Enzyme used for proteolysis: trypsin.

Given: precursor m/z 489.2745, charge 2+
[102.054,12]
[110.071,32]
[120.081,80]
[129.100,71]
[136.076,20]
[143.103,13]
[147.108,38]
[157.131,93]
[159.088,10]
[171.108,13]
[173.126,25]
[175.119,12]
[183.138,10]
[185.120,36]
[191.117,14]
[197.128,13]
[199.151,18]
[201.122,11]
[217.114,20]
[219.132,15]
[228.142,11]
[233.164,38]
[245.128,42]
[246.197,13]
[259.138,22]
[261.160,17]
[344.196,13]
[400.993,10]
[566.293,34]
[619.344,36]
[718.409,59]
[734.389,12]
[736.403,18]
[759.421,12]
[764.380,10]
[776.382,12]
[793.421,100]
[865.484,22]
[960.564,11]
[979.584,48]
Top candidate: ALGGLGSGFAK
P(correct): 0.75
Labelled peaks: 120.081: F immonium; 157.131: a2; 201.122: y2-17; 566.293: y6; 736.403: y8; 776.382: y9-17; 793.421: y9